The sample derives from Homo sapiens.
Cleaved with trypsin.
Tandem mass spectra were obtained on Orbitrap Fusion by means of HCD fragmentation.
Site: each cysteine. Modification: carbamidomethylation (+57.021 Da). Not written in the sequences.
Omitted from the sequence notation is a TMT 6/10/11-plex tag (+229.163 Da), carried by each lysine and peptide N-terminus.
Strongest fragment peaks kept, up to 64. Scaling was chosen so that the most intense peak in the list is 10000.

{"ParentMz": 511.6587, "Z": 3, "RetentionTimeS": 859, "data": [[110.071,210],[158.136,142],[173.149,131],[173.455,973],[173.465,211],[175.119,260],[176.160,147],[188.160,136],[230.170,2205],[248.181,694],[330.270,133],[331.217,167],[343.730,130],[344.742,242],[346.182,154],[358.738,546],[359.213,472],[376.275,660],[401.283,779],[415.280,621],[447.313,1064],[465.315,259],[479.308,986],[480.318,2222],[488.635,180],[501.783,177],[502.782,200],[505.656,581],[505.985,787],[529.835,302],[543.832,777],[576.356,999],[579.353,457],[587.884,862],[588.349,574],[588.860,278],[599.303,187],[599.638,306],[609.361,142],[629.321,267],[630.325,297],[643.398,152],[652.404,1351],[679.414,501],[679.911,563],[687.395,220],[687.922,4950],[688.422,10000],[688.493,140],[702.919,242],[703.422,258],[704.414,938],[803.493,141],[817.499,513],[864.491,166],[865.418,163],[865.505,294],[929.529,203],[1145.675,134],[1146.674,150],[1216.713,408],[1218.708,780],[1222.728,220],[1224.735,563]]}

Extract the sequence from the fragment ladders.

The precursor ion at m/z 511.6587 carries charge 3+, so its neutral mass is 1531.954 Da.

y series | from C-terminus | start H2O + H+ (19.018):
y1 376.275: +357.257 = K(+229.16)
y2 447.313: +71.038 = A
y3 576.356: +129.043 = E
y4 704.414: +128.058 = Q
y5 817.499: +113.085 = L/I
Mass difference, last y ion to MH+: 715.46 = a gap that fits E + K(+229.16), after taking off the terminal +229.16 (order open)

Sequence with mass gaps: {715.46}LQEAK. Each L may be isoleucine.

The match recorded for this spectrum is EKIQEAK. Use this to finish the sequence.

The gap of 715.46 is (tmt)-EK(tmt), calculated 715.463.
Calculated mass 1531.954 Da; observed 1531.954 Da.

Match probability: 98%
Peak labels: intact tag at 230.170, a1 at 331.217, b2++ at 358.738, b1 at 359.213, y1 at 376.275, b3++ at 415.280, y2 at 447.313, b4++ at 479.308, precursor-H2O+++ at 505.656, precursor-NH3+++ at 505.985, b5++ at 543.832, y3 at 576.356, b6++ at 579.353, y6++ at 587.884, y4-NH3 at 687.395, y4 at 704.414, y5 at 817.499